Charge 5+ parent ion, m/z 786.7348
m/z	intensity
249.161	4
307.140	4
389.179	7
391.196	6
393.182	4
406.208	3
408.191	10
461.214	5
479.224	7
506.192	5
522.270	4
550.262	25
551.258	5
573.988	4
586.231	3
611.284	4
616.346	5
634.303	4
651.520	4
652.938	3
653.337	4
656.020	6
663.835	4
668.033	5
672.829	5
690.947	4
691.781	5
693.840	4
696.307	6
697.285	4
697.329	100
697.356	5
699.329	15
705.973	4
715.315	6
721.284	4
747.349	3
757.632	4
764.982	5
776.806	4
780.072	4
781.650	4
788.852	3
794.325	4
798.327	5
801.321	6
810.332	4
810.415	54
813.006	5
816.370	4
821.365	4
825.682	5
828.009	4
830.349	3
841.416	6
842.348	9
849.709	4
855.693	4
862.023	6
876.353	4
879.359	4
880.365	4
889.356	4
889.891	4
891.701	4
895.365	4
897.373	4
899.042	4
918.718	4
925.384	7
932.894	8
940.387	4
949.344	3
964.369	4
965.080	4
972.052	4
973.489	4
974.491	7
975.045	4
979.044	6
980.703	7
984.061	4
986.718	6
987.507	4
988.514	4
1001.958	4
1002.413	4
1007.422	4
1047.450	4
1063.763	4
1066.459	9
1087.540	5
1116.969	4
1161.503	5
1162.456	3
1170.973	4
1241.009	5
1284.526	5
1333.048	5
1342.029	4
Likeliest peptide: GQC(+57.02)STWGAGHFSTFDHHVYDFSGTC(+57.02)NYIFAATC(+57.02)K [probable]
Chemical formula: C174H237N47O53S3
Calculated mass: 3928.6457 Da
Bond coverage: 9 of 33
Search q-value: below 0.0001
Source protein: Mucin-6 (MUC6, Q6W4X9)
Taxon: Homo sapiens
Precursor neutral mass: 3928.638 Da
Order not shown by the fragments: G1-S22, G23-C25, C33-K34
Fragment ions: 307.140 (y2); 391.196 (internal-NYI); 408.191 (y3); 461.214 (y4-H2O); 479.224 (y4); 550.262 (y5); 586.231 (b11-H2O(2+)); 697.329 (y6); 810.415 (y7); 842.348 (b22(3+)); 880.365 (b16-NH3(2+)); 973.489 (y8); 1087.540 (y9); 1333.048 (b24-H2O(2+))

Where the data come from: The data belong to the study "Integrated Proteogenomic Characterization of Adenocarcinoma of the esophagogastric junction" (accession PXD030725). Material from Homo sapiens was analysed. Experimental condition: material: esophagogastric junction tissue. Protease for the digest: trypsin. MS/MS acquired on autoflex.